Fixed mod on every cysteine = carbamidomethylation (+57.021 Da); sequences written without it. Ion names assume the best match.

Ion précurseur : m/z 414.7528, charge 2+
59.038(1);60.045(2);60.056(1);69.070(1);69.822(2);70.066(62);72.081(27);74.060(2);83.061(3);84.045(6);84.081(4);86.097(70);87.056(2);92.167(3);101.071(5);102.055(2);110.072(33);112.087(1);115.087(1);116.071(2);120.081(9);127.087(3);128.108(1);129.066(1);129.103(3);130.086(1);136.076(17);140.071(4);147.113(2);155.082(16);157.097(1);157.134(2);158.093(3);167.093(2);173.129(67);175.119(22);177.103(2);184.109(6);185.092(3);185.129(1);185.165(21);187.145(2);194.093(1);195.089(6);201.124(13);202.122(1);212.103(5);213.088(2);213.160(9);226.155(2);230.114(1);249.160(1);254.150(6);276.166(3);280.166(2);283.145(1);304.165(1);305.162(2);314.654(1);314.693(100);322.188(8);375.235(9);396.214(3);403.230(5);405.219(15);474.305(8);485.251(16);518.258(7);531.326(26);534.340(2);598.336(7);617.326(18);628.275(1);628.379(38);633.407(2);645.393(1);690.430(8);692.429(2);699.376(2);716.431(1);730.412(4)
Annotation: 175.119 y1; 276.166 y2; 375.235 y3; 474.305 y4; 531.326 y5; 628.379 y6; 314.693 y6 2+; 201.124 b2; 158.093 y1-NH3; 280.166 b3-H2O; 60.045 a1; 173.129 a2; 127.087 PG-CO internal; 129.103 GV-CO internal; 155.082 PG internal; 157.097 GV internal; 254.150 PGV internal; 70.066 imm P; 72.081 imm V; 74.060 imm T; 86.097 imm L/I; 112.087 imm R-NH3
First choice: SLPGVVTR
Chance of being right: 99%
PTMs: none | Chemical formula: C36H65N11O11 | Mass error: +5.5 ppm | Matched intensity: 64% | From protein: Isocitrate dehydrogenase [NAD] subunit gamma 1, mitochondrial (Idh3g, P70404) | Protein positions: 150-157 | Organism: Mus musculus | Order not shown by the fragments: S1-L2

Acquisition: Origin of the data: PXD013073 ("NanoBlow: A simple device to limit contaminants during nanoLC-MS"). Taxonomy: Mus musculus. The sample: material: brain tryptic digest; dose: 100 ng peptide injected. Enzyme used for proteolysis: trypsin. Spectra were acquired by HCD fragmentation; the instrument was Q Exactive.